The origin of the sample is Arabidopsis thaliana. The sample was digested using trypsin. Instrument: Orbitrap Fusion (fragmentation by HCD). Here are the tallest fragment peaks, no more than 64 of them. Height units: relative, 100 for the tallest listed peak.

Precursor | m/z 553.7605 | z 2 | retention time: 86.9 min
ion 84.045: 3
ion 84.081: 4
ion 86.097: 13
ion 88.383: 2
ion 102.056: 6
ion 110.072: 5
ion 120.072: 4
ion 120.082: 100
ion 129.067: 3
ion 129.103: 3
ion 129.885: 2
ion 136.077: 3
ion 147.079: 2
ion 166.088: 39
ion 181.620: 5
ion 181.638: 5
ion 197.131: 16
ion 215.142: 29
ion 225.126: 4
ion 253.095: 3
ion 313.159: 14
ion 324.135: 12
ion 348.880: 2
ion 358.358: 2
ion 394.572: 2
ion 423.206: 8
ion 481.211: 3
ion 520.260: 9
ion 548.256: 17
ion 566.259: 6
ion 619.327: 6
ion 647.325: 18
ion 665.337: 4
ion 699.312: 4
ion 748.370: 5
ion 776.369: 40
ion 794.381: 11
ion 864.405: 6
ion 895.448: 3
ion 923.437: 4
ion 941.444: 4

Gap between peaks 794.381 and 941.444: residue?
Between the peaks lies a gap of 147.063, matching phenylalanine (F), for which the residue mass is 147.068.

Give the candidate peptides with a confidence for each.
1. EIADHVEFF - confident

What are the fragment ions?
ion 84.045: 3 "imm(E-H2O)"
ion 84.081: 4 "none"
ion 86.097: 13 "imm(L/I)"
ion 88.383: 2 "none"
ion 102.056: 6 "a1"
ion 110.072: 5 "imm(H)"
ion 120.072: 4 "none"
ion 120.082: 100 "imm(F)"
ion 129.067: 3 "none"
ion 129.103: 3 "none"
ion 129.885: 2 "none"
ion 136.077: 3 "none"
ion 147.079: 2 "none"
ion 166.088: 39 "y1"
ion 181.620: 5 "none"
ion 181.638: 5 "none"
ion 197.131: 16 "none"
ion 215.142: 29 "a2"
ion 225.126: 4 "b2-H2O"
ion 253.095: 3 "int DH"
ion 313.159: 14 "y2"
ion 324.135: 12 "int ADH"
ion 348.880: 2 "none"
ion 358.358: 2 "none"
ion 394.572: 2 "none"
ion 423.206: 8 "int ADHV"
ion 481.211: 3 "int DHVE"
ion 520.260: 9 "none"
ion 548.256: 17 "b5-H2O"
ion 566.259: 6 "b5"
ion 619.327: 6 "none"
ion 647.325: 18 "b6-H2O"
ion 665.337: 4 "b6"
ion 699.312: 4 "none"
ion 748.370: 5 "none"
ion 776.369: 40 "b7-H2O"
ion 794.381: 11 "b7"
ion 864.405: 6 "y7"
ion 895.448: 3 "none"
ion 923.437: 4 "b8-H2O"
ion 941.444: 4 "b8"

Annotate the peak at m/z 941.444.
m/z 941.444 corresponds to b8, i.e. the first 8 residues (EIADHVEF), charge 1+.

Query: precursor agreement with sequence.
Calculation gives m/z 553.7613, hence an error of -1.4 ppm.